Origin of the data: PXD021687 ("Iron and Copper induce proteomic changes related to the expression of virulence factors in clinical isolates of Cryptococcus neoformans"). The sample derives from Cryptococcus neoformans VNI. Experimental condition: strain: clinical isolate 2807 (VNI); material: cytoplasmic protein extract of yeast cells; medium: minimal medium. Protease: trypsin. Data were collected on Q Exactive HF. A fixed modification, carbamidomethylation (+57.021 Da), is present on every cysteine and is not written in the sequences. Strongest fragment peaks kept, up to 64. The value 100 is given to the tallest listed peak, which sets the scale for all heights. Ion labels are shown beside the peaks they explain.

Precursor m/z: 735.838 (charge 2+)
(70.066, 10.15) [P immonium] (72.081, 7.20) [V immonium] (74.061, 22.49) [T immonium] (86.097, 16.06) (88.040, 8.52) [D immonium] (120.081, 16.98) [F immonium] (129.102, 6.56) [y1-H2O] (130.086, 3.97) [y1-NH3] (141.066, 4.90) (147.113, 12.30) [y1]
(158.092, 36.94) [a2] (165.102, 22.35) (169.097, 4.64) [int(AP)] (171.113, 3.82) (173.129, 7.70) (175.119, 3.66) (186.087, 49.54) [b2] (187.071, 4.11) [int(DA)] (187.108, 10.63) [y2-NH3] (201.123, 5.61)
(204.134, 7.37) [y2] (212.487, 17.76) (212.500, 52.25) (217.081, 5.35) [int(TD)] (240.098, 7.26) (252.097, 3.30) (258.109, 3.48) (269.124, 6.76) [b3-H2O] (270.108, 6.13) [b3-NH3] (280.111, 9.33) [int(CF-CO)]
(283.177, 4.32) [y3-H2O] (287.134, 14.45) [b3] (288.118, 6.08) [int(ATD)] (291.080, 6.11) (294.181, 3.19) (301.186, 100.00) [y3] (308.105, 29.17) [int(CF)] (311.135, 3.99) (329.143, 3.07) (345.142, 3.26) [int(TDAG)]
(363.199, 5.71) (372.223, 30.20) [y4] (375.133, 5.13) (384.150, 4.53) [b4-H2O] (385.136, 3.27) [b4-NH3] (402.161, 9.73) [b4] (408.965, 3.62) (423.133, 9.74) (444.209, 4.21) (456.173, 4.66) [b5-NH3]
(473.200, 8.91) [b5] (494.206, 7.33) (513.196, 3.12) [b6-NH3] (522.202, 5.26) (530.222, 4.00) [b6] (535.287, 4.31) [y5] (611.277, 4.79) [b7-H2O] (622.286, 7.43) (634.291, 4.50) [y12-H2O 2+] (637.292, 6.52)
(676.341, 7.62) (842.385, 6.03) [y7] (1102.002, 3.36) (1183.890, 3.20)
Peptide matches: {"NATDAGVCFYAPGK": "almost certain, 99%"}
Modifications: only the fixed ones
Chemical formula: C64H95N17O21S
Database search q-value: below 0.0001
Protein: Glutamate dehydrogenase (CNAG_01577, J9VTK1)
Residues: 356-369
Observed mass: 1469.661 Da